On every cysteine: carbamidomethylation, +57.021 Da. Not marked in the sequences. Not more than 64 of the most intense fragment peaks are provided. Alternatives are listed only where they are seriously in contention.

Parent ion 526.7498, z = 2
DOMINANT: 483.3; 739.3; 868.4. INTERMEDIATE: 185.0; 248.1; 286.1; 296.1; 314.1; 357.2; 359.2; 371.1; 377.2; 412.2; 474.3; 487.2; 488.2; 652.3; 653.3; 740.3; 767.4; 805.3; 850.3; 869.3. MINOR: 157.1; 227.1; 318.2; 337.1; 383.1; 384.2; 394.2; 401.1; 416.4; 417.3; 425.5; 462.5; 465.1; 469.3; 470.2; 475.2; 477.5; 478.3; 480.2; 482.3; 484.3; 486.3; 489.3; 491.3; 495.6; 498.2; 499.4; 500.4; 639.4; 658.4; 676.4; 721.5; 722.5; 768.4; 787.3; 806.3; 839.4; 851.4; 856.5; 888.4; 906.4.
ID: SPESFQETK
Confidence in the match: secure
Modified residues: none
Elemental formula: C45H69N11O18
Calculated mass: 1051.4822 Da
Explained intensity: 75%
Cleavages seen: 7 of 8
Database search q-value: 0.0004
Observed mass: 1051.485 Da
Specificity: one end was not made by the enzyme
Order not shown by the fragments: F5-Q6
Fragment matches: 248.1: y2, 377.2: y3, 652.3: y5, 739.3: y6, 868.4: y7, 483.3: y8++, 185.0: b2, 314.1: b3, 401.1: b4, 676.4: b6, 805.3: b7, 906.4: b8, 359.2: y3-H2O, 487.2: y4-H2O, 488.2: y4-NH3, 850.3: y7-H2O, 474.3: y8-H2O++, 296.1: b3-H2O, 383.1: b4-H2O, 787.3: b7-H2O, 888.4: b8-H2O, 157.1: a2, 286.1: a3, 489.3: y4-NH3 isotope, 653.3: y5 isotope, 740.3: y6 isotope, 806.3: b7 isotope, 869.3: y7 isotope

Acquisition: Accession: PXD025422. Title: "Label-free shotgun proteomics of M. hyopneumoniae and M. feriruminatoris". The study covers Mesomycoplasma hyopneumoniae 232 and Mycoplasma feriruminatoris. Whole-proteome label-free shotgun comparison of a slow-growing mycoplasma (M. hyopneumoniae) and a fast-growing one (M. feriruminatoris) to study proteome features linked to growth rate. Cells of each species were grown in their own medium, lysed with urea or SDS buffer, with two biological replicates per condition and species. Experimental condition: strain: 232; material: cells; medium: Hayflick medium without glucose with 0.5% sodium pyruvate; time: 48 h growth. Proteins were subjected to digestion with trypsin. The peptide ions were fragmented by CID; the mass spectrometer was LTQ Orbitrap Velos. Fragment m/z values are accurate only to about 0.5.